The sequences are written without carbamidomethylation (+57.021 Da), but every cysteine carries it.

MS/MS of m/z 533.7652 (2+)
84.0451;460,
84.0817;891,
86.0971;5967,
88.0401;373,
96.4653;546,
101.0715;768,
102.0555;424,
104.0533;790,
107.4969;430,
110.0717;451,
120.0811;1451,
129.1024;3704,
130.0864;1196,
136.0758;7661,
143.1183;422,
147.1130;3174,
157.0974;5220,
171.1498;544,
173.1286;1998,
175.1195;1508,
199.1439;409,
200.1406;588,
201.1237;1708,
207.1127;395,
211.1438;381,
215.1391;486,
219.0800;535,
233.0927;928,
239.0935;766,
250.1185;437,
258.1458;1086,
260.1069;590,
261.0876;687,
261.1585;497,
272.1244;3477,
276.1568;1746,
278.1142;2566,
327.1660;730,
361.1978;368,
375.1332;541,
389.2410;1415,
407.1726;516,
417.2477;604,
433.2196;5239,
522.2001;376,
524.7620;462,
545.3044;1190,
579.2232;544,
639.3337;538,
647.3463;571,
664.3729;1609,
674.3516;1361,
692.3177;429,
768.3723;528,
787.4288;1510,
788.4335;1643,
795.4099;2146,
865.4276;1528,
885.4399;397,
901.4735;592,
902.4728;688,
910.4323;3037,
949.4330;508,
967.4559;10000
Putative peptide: VGDMQFIEK, very strong
PTMs: none; Chemical formula: C47H75N11O15S; Precursor mass error: -0.6 ppm; Backbone bonds with an ion: 7 of 8; Protein match: Imp-2 (WBGene00106323, A0A2A6BWN5); Species: Pristionchus pacificus; Observed mass: 1065.516 Da
Annotation: {"y1": 147.1130, "y2": 276.1568, "y3": 389.2410, "y5": 664.3729, "y6": 795.4099, "y7": 910.4323, "y8": 967.4559, "b2": 157.0974, "b3": 272.1244, "y1-17": 130.0864, "y2-18": 258.1458, "y5-17": 647.3463, "y8-18": 949.4330, "a2": 129.1024, "parent-18^2": 524.7620, "int(MQ)": 260.1069, "int(FI)": 261.1585, "int(DMQ)": 375.1332, "int(MQF)": 407.1726, "int(DMQF)": 522.2001, "imm. E-18": 84.0451, "imm. K-17": 84.0817, "imm. L/I": 86.0971, "imm. D": 88.0401, "imm. Q": 101.0715, "imm. E": 102.0555, "imm. M": 104.0533, "imm. F": 120.0811}

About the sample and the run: The study's record names Caenorhabditis briggsae and Pristionchus pacificus. The sample: material: whole animals (gravid adults); genotype: wild type; treatment: IgG control (rabbit IgG); time: adult; extract: immunoprecipitation. The proteins underwent trypsin digestion. Note that the data were acquired on Q Exactive Plus with HCD fragmentation.